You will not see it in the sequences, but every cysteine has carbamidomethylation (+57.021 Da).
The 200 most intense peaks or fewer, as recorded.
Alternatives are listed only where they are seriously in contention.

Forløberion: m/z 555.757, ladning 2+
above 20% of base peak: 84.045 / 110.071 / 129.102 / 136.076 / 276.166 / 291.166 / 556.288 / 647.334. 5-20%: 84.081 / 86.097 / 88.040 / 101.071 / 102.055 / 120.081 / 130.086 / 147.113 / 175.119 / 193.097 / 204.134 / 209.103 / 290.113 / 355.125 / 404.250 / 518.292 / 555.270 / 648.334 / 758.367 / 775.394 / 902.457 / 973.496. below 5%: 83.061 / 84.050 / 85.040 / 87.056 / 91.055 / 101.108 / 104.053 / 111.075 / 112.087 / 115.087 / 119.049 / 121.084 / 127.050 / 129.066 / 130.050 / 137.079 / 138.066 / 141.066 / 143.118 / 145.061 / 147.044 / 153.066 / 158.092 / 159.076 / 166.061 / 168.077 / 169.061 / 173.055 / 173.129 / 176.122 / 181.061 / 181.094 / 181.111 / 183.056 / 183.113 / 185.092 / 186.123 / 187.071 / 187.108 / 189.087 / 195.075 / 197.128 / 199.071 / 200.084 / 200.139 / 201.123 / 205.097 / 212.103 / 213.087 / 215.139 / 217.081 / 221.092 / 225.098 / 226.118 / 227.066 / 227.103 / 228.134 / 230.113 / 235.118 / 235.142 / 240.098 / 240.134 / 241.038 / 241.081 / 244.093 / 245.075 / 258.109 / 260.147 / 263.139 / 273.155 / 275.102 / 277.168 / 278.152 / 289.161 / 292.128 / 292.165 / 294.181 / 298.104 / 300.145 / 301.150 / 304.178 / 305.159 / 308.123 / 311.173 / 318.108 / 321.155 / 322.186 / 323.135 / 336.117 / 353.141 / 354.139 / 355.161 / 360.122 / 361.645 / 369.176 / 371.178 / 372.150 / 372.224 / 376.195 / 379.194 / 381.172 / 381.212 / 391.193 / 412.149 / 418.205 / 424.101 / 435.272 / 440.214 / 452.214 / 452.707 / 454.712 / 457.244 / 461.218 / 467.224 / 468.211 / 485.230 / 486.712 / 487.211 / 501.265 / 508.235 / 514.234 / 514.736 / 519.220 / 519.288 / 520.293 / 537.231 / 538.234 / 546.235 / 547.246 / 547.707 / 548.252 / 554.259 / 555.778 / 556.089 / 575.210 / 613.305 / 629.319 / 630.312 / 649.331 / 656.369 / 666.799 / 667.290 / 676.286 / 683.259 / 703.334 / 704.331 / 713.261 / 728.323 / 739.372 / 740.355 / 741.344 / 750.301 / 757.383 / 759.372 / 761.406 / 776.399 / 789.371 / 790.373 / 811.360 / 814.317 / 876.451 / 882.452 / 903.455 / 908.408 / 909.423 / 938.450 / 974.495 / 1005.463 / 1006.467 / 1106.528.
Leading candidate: DGYQENISGK (confident)
Explained intensity: 55%
Bonds covered: 8 of 9
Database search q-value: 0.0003
From protein: Sciellin (Scel, Q9EQG3)
Position in protein: 557-566
Precursor neutral mass: 1109.499 Da
Assignments: 136.076 Y immonium, 291.166 y3, 129.102 y1-H2O, 647.334 y6, 84.045 E-H2O immonium, 86.097 L/I immonium, 758.367 y7-NH3, 775.394 y7, 84.081 K-NH3 immonium, 102.055 E immonium, 147.113 y1, 101.071 Q immonium, 204.134 y2, 648.334 y6 M+1, 518.292 y5, 88.040 a1, 404.250 y4, 130.086 y1-NH3, 193.097 int GY-CO, 379.194 y7-H2O²⁺, 629.319 y6-H2O, 757.383 y7-H2O, 336.117 b3, 137.079 Y immonium M+1, 145.061 a2, 292.128 int YQ, 187.108 y2-NH3, 547.246 prec-NH3²⁺, 372.150 int QEN, 201.123 int IS, 776.399 y7 M+1, 759.372 y7-NH3 M+1, 258.109 int QE, 173.055 b2, 244.093 int EN, 318.108 b3-H2O, 186.123 y2-H2O, 630.312 y6-NH3, 308.123 a3, 938.450 y8, 461.218 y8-NH3²⁺, 228.134 int NI, 101.108 K immonium, 240.098 int QE-H2O, 273.155 y3-H2O, 200.139 int NI-CO, 87.056 N immonium, 354.139 int QEN-H2O, 183.113 int IS-H2O, 501.265 y5-NH3, 221.092 int GY, 230.113 int QE-CO, 173.129 int IS-CO, 575.210 b5-H2O
Likely also present: HALLEEENR/2 at m/z 555.78, with 175.119 y1, 209.103 b2, 289.161 y2, 322.186 b3, 418.205 y3, 435.272 b4, 676.286 y5, 789.371 y6, 902.457 y7, 973.496 y8

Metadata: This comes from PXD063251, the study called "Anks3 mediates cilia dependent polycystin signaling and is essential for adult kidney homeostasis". Sample species: Mus musculus. Experimental condition: strain: Pkd1 flox/flox; Pax8rtTA; TetOCre; material: primary kidney cell culture; extract: anti-Anks3 immunoprecipitate, 75 kDa gel band. The proteins underwent trypsin digestion. Acquisition was done on Q Exactive Plus.